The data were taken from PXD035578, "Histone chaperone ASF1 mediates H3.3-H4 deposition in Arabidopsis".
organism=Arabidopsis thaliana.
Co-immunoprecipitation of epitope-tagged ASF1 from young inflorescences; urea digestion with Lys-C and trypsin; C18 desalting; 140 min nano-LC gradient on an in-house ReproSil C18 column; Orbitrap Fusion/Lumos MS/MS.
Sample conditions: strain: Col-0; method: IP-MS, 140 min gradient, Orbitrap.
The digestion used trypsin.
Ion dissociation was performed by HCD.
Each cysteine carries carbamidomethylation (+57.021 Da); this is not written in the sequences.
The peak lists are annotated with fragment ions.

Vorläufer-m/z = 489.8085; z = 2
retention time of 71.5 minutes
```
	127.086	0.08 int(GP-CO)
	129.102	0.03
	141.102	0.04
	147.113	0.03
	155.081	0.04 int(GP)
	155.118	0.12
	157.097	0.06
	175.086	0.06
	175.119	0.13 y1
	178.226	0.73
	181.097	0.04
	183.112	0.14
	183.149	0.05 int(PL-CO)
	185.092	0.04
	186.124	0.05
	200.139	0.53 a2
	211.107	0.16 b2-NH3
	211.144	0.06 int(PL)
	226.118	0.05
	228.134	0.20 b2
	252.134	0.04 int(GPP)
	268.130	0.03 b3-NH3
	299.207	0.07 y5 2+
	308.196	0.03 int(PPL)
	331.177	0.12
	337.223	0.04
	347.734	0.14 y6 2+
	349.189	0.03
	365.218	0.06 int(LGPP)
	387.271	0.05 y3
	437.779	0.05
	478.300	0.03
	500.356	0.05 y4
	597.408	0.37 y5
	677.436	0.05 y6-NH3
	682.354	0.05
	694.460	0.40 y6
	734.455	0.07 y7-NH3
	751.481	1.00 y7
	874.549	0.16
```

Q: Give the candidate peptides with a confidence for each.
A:
* NLGPPLIVR, 99%